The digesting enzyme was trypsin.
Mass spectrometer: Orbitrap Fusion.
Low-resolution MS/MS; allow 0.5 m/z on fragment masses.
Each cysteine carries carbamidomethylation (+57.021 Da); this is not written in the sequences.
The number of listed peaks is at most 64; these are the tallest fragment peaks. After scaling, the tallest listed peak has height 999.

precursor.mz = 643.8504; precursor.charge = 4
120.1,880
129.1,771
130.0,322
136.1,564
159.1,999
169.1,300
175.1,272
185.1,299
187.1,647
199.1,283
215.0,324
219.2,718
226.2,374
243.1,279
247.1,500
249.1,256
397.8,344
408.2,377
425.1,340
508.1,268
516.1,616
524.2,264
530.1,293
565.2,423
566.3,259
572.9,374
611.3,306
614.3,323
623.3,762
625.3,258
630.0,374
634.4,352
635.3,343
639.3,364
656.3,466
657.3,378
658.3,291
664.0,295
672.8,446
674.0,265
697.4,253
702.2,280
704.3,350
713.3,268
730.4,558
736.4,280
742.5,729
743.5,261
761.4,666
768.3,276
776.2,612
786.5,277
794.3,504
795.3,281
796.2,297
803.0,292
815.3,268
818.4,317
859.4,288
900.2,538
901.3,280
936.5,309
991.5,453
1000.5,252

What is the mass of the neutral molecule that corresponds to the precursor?
Neutral mass: 2571.372 Da; formula: (m/z − 1.00728) × 4.

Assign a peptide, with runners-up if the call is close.
VFTPQKGEIIDVTSEIHIYQVR
Match probability: 0.99

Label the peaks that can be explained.
- imm. F, 120.1
- y19³⁺, 742.5
- a2, 219.2
- y20³⁺, 776.2
- imm. Y, 136.1
- y12²⁺, 730.4
- b2, 247.1
- y11²⁺, 672.8
- y4, 565.2
- y9²⁺ or b5, 572.9
- precursor-H2O⁴⁺, 639.3
- y16²⁺, 936.5
- a8, 859.4
- y1, 175.1
- y6, 815.3
- b9 or y17²⁺, 1000.5

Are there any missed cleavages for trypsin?
Yes, 1; the enzyme did not cut after K6.